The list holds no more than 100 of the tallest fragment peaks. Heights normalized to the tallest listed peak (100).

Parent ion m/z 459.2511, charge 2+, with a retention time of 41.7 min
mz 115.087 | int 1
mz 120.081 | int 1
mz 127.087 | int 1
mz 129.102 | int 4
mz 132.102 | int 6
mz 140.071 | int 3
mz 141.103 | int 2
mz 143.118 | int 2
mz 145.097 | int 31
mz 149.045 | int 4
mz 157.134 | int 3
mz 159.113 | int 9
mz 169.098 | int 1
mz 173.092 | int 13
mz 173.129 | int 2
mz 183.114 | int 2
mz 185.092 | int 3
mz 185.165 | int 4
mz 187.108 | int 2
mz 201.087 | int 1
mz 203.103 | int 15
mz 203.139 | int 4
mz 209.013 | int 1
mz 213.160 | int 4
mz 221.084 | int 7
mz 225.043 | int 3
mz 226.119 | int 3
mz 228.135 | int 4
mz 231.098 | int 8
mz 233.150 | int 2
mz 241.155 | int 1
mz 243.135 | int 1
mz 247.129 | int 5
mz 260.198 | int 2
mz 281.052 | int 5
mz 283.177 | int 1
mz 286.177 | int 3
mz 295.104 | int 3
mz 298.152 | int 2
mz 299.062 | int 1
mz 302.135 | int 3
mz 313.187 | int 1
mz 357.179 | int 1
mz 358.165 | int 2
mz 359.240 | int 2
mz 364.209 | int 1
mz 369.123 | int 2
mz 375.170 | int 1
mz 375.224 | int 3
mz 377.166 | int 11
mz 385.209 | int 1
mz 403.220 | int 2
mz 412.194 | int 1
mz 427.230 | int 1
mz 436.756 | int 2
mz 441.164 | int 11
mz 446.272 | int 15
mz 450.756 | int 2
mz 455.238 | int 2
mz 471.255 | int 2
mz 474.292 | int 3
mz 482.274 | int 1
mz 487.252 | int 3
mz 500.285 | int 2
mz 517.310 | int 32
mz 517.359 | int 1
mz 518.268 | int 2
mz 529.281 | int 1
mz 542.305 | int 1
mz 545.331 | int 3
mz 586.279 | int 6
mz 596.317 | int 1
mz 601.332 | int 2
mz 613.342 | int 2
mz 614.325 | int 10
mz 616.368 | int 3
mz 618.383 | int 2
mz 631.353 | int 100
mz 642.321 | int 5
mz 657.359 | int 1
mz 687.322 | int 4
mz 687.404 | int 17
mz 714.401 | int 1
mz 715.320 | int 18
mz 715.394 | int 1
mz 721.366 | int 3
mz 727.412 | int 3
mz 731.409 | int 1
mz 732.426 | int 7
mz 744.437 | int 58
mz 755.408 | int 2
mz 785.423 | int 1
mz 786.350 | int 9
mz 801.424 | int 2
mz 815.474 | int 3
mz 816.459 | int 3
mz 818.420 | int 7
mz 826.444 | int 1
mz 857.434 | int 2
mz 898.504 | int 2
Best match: TEAAAVDKL
Conf.: 90%
Other possibilities: -
Molecular formula: C39H68N10O15; Precursor error: +1.2 ppm
Labelled peaks:
- y1, 132.10
- y2, 260.20
- y3, 375.22
- y4, 474.29
- y5, 545.33
- y6, 616.37
- y7, 687.40
- b2, 231.10
- b3, 302.14
- a2, 203.10
Likely also present: TAINASRAL [z=2] - b2 173.09, y2 203.14, b3 286.18, y3 359.24, y4 446.27, b5 471.26, y5 517.31, y6 631.35, y7 744.44, b8 785.42, y8 815.47

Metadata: Taxonomy: Homo sapiens. Recorded for this sample: material: primary tumor tissue (colon); clinical group: colorectal adenocarcinoma; extract: HLA class I peptides (W6/32 immunoprecipitation). Data were acquired on peptides that had not been treated with a protease. Instrument used: Orbitrap Ascend.